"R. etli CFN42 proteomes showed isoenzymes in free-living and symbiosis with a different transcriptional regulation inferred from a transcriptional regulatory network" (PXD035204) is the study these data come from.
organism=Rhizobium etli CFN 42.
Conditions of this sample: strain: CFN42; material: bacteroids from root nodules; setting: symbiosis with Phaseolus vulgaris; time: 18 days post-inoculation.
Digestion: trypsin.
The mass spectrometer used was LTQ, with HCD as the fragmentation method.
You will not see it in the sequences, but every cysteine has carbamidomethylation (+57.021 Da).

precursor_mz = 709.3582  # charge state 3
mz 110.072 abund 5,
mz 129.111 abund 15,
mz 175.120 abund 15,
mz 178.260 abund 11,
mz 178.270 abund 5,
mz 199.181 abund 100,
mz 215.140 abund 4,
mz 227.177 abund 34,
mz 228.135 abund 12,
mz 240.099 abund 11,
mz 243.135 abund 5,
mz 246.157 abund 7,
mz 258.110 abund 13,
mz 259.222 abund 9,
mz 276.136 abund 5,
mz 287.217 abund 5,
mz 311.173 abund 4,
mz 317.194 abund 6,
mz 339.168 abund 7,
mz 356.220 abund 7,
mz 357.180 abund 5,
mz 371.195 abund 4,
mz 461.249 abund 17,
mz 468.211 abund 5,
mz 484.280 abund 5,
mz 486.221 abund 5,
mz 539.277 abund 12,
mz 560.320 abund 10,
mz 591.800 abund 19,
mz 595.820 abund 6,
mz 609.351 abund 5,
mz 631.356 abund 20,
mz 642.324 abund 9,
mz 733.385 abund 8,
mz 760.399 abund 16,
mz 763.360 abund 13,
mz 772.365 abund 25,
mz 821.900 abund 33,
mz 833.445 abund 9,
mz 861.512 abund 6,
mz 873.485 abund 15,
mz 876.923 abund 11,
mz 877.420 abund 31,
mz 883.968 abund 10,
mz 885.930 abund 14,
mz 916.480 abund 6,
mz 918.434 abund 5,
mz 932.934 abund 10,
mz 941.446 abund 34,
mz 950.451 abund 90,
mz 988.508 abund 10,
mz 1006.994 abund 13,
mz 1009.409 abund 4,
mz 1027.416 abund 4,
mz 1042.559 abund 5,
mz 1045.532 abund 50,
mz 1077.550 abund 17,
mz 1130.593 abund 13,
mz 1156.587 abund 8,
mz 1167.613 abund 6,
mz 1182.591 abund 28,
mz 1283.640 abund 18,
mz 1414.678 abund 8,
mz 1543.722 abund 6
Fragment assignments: y1 +R at 175.120, y2 +A at 246.157, y4 +NT at 461.249, y5 +V at 560.320, y6 +A at 631.356, y7 +E at 760.399, y8 +L at 873.485, y9 +D at 988.508, y10 +G at 1045.532, y11 +H at 1182.591, y11^2 at 591.800, y12 +T at 1283.640, y12^2 at 642.324, y13 +M at 1414.678, y14 +E at 1543.722, y14^2 at 772.365, y15^2 +V at 821.900, y16^2 +Q at 885.930, y17^2 +E at 950.451, y18^2 +I at 1006.994, b2 +LI at 227.177, b3 +E at 356.220, b4 +Q at 484.280, y14-H2O^2 at 763.360, y16-H2O^2 at 876.923, y16-NH3^2 at 877.420, y17-H2O^2 at 941.446, a2 at 199.181, int(IE-CO) at 215.140, int(QV) at 228.135, int(EQ-H2O) at 240.099, int(IE) at 243.135, int(EQ) at 258.110, int(EQV-H2O) at 339.168, int(EQV) at 357.180, int(IEQ) at 371.195, int(EQVE) at 486.221, imm H at 110.072
First choice: LIEQVEMTHGDLEAVNTAR - high
Mods: none; Formula: C89H148N26O32S; Share of listed intensity explained: 78%; Cleavages seen: 17 of 18; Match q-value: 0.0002; Protein: non-reducing end alpha-L-arabinofuranosidase (RHE_PE00195, Q2K0I6); Taxon: Rhizobium etli; Stretches of unproven order: N16-T17